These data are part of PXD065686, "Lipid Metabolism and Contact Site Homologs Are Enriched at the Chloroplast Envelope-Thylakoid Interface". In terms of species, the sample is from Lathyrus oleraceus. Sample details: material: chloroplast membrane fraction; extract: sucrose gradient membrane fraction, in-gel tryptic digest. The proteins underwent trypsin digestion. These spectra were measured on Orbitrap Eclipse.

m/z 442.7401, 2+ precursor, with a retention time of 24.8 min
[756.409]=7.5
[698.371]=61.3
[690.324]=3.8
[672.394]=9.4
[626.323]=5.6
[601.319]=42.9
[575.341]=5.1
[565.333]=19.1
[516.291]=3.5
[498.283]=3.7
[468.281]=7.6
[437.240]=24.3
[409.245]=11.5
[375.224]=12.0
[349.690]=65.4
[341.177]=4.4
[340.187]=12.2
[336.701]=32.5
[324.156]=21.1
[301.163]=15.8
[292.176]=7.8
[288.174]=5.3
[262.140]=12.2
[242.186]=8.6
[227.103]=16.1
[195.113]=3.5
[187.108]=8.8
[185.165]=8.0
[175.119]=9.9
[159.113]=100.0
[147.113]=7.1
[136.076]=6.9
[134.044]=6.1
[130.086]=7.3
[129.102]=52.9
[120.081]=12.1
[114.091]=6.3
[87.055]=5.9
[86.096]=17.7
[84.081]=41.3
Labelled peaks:
immonium K-NH3	84.081
immonium L/I	86.096
y1	134.044
a2	159.113
b2	187.108
PP internal	195.113
PE internal	227.103
IK internal	242.186
y2	262.140
y5²⁺	301.163
PPE internal	324.156
PEI internal	340.187
y6-NH3²⁺	341.177
y6²⁺	349.690
y3	375.224
PPEI internal	437.240
PEIK internal	468.281
PPEIK internal	565.333
y5	601.319
y6	698.371
Call: SVPPEIKD - 0.99
Mods: none
Formula: C39H65N9O14
Theoretical neutral mass: 883.4651 Da
Backbone bonds with an ion: 5 of 7
Organism: Pisum sativum
Order not fixed by the main ion series: S1-V2, P4-E5